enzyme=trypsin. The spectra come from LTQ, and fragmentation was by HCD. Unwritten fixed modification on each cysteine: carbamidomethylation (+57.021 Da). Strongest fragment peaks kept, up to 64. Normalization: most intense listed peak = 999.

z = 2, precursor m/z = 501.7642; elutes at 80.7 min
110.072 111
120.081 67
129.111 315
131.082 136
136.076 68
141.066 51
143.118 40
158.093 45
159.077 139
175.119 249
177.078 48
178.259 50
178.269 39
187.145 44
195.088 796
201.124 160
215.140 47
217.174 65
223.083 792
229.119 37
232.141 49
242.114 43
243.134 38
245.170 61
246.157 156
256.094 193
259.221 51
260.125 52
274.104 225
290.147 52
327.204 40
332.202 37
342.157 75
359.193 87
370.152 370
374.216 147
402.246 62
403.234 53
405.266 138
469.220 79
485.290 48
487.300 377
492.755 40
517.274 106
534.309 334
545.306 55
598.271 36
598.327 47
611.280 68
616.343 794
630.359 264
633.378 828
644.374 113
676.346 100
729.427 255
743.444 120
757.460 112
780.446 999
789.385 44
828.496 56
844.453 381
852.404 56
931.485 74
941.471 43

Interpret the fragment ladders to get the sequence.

Precursor at m/z 501.7642 and 2+, hence neutral mass 1001.514 Da.

y series | from C-terminus | start H2O + H+ (19.018):
y1 175.119: +156.101 = R
y2 246.157: +71.038 = A
y3 374.216: +128.059 = Q
y4 487.300: +113.084 = L/I
y5 616.343: +129.043 = E
y6 729.427: +113.084 = L/I
y7 844.453: +115.026 = D
y8 931.485: +87.032 = S
Difference between MH+ and the last y ion: 71.04 = A

b ions, from the N-terminus, starting at a proton (1.007):
b2 159.077: +158.070 = a gap that may be A + S, or G + T (this step gives no order)
b3 274.104: +115.027 = D

Peptide: ASDIEIQAR | calculated mass: 1001.514 Da. The mass differences alone cannot distinguish L from I.

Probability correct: 99%
Ion assignments: 131.082: a2; 141.066: b2-H2O; 158.093: y1-NH3; 159.077: b2; 175.119: y1; 246.157: y2; 256.094: b3-H2O; 274.104: b3; 374.216: y3; 487.300: y4; 492.755: parent-H2O^2+; 598.327: y5-H2O; 616.343: y5; 729.427: y6; 844.453: y7; 931.485: y8